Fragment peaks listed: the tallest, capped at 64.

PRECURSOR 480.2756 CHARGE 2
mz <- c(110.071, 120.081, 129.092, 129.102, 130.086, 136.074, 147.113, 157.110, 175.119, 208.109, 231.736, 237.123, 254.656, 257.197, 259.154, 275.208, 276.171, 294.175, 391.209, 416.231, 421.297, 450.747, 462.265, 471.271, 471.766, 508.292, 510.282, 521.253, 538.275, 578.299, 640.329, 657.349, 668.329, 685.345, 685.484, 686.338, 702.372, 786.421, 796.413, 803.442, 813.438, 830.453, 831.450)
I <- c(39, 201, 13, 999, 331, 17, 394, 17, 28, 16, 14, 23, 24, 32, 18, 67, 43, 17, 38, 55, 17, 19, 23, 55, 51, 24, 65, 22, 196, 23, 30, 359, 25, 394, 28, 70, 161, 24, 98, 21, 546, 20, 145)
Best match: RFSFFKK 95%
Monoisotopic mass: 958.5389 Da | Residues whose order the peaks leave open: F2-S3
Labelled peaks: 120.081 (immonium F) | 129.102 (y1-H2O+) | 130.086 (y1-NH3+) | 147.113 (y1+) | 257.197 (y2-H2O+) | 275.208 (y2+) | 276.171 (internal FK) | 391.209 (b3+) | 471.271 (prec-H2O++) | 471.766 (prec-NH3++) | 510.282 (a4+) | 521.253 (b4-NH3+) | 538.275 (b4+) | 657.349 (a5+) | 685.345 (b5+) | 786.421 (y6-NH3+) | 796.413 (b6-NH3+) | 803.442 (y6+) | 813.438 (b6+)

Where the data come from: Species listed for the study: Homo sapiens and Mus musculus. The study asks what sacsin, the protein lost in the neurodegenerative ataxia ARSACS, does in neurons. Endogenous sacsin was immunoprecipitated from SH-SY5Y cells differentiated into neurons, with SACS knockout cells as the negative control, to find its interactors. Label-free proteomics compared cerebella of 5-month-old Sacs knockout and wild-type mice (3 each, each injected twice). Conditions of this sample: strain: C57BL/6; material: cerebellum; genotype: wild type; extract: whole tissue lysate (8 M urea); method: Orbitrap Exploris 480. Digestion: trypsin. The spectra were recorded with HCD fragmentation.